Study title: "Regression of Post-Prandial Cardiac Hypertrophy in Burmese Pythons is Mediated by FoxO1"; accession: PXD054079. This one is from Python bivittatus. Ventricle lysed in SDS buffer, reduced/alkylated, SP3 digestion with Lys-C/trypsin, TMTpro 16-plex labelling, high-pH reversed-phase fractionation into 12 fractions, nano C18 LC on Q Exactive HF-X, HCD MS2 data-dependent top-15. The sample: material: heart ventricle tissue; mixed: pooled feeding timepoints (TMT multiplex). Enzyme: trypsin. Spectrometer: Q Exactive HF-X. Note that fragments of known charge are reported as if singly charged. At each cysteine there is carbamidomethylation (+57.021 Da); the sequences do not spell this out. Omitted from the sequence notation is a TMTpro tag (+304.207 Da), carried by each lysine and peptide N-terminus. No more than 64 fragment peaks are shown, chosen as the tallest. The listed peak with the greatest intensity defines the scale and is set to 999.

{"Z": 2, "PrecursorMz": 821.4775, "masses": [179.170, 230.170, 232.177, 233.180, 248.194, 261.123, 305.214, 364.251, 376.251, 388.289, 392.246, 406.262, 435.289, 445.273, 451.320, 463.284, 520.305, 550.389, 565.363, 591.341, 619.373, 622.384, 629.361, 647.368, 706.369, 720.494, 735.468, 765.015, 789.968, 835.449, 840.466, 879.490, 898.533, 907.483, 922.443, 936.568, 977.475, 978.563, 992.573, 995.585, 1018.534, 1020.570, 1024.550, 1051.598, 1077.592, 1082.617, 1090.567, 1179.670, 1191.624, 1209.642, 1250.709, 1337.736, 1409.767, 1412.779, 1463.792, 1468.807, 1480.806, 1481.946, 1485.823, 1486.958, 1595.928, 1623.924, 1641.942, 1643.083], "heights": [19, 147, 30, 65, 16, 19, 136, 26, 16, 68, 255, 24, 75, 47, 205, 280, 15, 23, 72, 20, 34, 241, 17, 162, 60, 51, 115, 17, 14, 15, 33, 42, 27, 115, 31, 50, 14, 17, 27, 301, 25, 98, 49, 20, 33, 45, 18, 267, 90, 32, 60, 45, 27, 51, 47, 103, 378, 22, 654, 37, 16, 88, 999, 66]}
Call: SAPSPYLGNK
P(correct): 99%
PTMs: only the fixed ones; Chemical formula: C62[13C]14H122N14[15N]4O21; Monoisotopic mass: 1640.9383 Da; Error: +1.3 ppm; Intensity explained: 61%; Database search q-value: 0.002; Protein match: Laminin subunit alpha-2 (LAMA2, A0A9F5ICV6); Residues whose order the peaks leave open: none
Annotation: 451.320 [y1]; 565.363 [y2]; 622.384 [y3]; 735.468 [y4]; 898.533 [y5]; 995.585 [y6]; 1082.617 [y7]; 1179.670 [y8]; 1250.709 [y9]; 392.246 [b1]; 463.284 [b2]; 647.368 [b4]; 907.483 [b6]; 1020.570 [b7]; 1077.592 [b8]; 1191.624 [b9]; 978.563 [y6-NH3]; 445.273 [b2-H2O]; 629.361 [b4-H2O]; 364.251 [a1]; 435.289 [a2]; 619.373 [a4]; 879.490 [a6]; 992.573 [a7]; 1641.942 [prec]; 261.123 [int(PY)]; 305.214 [whole tag]